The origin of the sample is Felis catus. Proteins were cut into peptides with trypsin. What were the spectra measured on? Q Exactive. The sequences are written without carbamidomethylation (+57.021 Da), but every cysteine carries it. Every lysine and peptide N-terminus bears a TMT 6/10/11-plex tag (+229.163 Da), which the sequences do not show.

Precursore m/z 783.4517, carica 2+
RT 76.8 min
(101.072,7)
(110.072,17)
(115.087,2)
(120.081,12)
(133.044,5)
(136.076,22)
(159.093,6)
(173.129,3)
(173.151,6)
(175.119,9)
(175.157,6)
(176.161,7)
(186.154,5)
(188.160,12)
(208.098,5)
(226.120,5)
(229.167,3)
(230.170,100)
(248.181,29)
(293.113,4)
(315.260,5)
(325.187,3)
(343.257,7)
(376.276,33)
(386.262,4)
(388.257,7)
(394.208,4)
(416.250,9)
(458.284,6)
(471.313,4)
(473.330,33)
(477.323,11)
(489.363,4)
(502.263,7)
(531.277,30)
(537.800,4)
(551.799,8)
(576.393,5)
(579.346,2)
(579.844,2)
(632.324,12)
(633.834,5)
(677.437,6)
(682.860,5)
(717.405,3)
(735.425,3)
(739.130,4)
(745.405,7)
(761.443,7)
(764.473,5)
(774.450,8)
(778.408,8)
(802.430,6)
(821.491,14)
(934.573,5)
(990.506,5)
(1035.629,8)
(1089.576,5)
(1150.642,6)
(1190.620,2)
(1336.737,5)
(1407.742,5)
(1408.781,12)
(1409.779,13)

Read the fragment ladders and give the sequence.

The precursor has m/z 783.4517 and charge 2+, which gives a neutral mass of 1564.889 Da.

In the y series, reading runs from the C-terminus and begins at water plus a proton (19.018):
y1 376.276: +357.258 = K(+229.16)
y2 477.323: +101.047 = T
y3 576.393: +99.070 = V
y4 677.437: +101.044 = T
y5 764.473: +87.036 = S
y6 821.491: +57.018 = G
y7 934.573: +113.082 = L/I
y8 1035.629: +101.056 = T
y9 1150.642: +115.013 = D
Last y ion to whole peptide (MH+): 415.25 = W with the terminal +229.16

Stepping through the b ions from the N-terminus, beginning from a proton (1.007):
b1 416.250: +415.243 = W with the terminal +229.16
b2 531.277: +115.027 = D
b3 632.324: +101.047 = T
b4 745.405: +113.081 = L/I
b5 802.430: +57.025 = G
b7 990.506: +188.076 = a gap, perhaps G + M, or S + T
b8 1089.576: +99.070 = V
b9 1190.620: +101.044 = T
Subtract the last b ion from the whole peptide (MH+, less water): 357.27 = K(+229.16)

The match is WDTLGSTVTK (calculated mass 1564.887 Da). The ladders do not distinguish L from I.

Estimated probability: 99%
Matched peaks: 159.09 Imm-W; 230.17 tag ion; 376.28 y1; 388.26 a1; 416.25 b1; 477.32 y2; 531.28 b2; 576.39 y3; 632.32 b3; 677.44 y4; 745.41 b4; 764.47 y5; 774.45 parent-H2O 2+; 802.43 b5; 821.49 y6; 934.57 y7; 990.51 b7; 1035.63 y8; 1089.58 b8; 1150.64 y9; 1190.62 b9